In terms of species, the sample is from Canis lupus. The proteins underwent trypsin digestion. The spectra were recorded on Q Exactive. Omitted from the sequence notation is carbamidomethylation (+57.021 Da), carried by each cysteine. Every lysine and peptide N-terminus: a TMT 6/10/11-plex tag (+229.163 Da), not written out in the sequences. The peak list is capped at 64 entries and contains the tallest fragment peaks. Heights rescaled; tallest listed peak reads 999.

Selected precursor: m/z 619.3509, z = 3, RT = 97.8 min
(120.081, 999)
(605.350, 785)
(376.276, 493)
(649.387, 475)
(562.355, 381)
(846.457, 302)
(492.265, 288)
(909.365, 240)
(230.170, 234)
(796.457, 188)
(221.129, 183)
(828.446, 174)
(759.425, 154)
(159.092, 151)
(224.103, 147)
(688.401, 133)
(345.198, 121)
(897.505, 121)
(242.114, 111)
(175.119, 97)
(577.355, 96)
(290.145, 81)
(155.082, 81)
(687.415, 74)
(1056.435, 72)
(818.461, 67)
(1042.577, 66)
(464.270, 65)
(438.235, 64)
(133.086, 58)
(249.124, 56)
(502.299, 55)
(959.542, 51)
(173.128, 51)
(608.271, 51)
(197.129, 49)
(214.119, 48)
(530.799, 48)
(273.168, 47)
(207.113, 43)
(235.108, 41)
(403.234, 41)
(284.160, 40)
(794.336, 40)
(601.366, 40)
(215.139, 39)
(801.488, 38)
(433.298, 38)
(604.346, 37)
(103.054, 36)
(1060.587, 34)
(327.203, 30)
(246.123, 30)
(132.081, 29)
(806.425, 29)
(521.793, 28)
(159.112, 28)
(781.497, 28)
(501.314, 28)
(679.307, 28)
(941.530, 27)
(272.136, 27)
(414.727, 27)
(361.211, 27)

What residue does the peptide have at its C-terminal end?
Lysine, written K.

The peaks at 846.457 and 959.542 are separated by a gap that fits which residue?
The residue mass of leucine or isoleucine (L/I) is 113.084, which matches the gap of 113.085.

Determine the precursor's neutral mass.
Computed: 1855.031 Da. Method: (m/z − 1.00728) × 3.

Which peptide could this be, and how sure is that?
DFLPGSITFSWK
Estimated confidence: 99%

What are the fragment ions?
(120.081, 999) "imm. F"
(605.350, 785) "b3"
(376.276, 493) "y1"
(649.387, 475) "y3"
(562.355, 381) "y2"
(846.457, 302) "b6"
(492.265, 288) "b2"
(909.365, 240) "?"
(230.170, 234) "intact tag"
(796.457, 188) "y4"
(221.129, 183) "internal TF-CO"
(828.446, 174) "b6-H2O"
(759.425, 154) "b5"
(159.092, 151) "imm. W"
(224.103, 147) "internal PGS-H2O"
(688.401, 133) "?"
(345.198, 121) "b1"
(897.505, 121) "y5"
(242.114, 111) "internal PGS"
(175.119, 97) "?"
(577.355, 96) "a3"
(290.145, 81) "?"
(155.082, 81) "internal PG"
(687.415, 74) "?"
(1056.435, 72) "?"
(818.461, 67) "a6"
(1042.577, 66) "b8-H2O"
(464.270, 65) "a2"
(438.235, 64) "?"
(133.086, 58) "?"
(249.124, 56) "internal TF"
(502.299, 55) "?"
(959.542, 51) "b7"
(173.128, 51) "?"
(608.271, 51) "?"
(197.129, 49) "internal IT-H2O"
(214.119, 48) "?"
(530.799, 48) "?"
(273.168, 47) "y2-NH3(2+)"
(207.113, 43) "internal FS-CO"
(235.108, 41) "internal FS"
(403.234, 41) "?"
(284.160, 40) "?"
(794.336, 40) "?"
(601.366, 40) "?"
(215.139, 39) "internal IT"
(801.488, 38) "?"
(433.298, 38) "?"
(604.346, 37) "?"
(103.054, 36) "?"
(1060.587, 34) "b8"
(327.203, 30) "?"
(246.123, 30) "?"
(132.081, 29) "?"
(806.425, 29) "?"
(521.793, 28) "?"
(159.112, 28) "?"
(781.497, 28) "?"
(501.314, 28) "?"
(679.307, 28) "?"
(941.530, 27) "b7-H2O"
(272.136, 27) "?"
(414.727, 27) "?"
(361.211, 27) "?"
Likely also present: MSCADDFLSVVLNR (3+, m/z 619.31): y1 175.119, y4 501.314, b3 608.271, b4 679.307, y6 687.415, b5 794.336, b6 909.365, b7 1056.435